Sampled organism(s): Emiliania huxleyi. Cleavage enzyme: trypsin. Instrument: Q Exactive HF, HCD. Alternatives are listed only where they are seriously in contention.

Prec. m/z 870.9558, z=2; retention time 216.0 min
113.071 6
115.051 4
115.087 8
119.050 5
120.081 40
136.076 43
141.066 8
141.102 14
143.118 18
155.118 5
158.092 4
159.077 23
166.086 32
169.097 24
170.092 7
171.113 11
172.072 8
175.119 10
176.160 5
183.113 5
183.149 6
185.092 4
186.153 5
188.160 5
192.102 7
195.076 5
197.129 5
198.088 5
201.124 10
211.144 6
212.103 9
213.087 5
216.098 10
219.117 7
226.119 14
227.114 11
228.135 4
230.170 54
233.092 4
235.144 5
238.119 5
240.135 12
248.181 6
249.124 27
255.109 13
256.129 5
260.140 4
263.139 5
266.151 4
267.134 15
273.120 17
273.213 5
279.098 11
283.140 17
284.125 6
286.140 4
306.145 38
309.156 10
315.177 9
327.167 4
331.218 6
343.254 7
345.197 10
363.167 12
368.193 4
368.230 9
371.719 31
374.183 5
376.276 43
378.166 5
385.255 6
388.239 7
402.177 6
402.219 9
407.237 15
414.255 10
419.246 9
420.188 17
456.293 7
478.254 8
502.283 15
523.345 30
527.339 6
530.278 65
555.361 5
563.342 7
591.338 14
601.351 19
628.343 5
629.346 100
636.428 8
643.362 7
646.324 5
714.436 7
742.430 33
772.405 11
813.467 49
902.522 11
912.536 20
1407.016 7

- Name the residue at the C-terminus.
  Phenylalanine [F].

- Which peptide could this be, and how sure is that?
  [+229.1629]-DGQVIAVYDLGGGTF, probability 0.99

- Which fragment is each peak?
  imm F (120.08) | imm Y (136.08) | y1 (166.09) | internal GGG (172.07) | internal GGT-H2O (198.09) | internal GGT (216.10) | internal LGG (228.14) | cleaved tag (230.17) | y2-H2O (249.12) | y2 (267.13) | internal GGGT (273.12) | internal DLG (286.14) | y3-H2O (306.15) | b1 (345.20) | y4-H2O (363.17) | internal VYD (378.17) | b2 (402.22) | y5-H2O (420.19) | a3 (502.28) | b3 (530.28) | a4 (601.35) | b4 (629.35) | a5 (714.44) | b5 (742.43) | b6 (813.47) | b7 (912.54)

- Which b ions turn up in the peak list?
  b1, b2, b3, b4, b5, b6 and b7.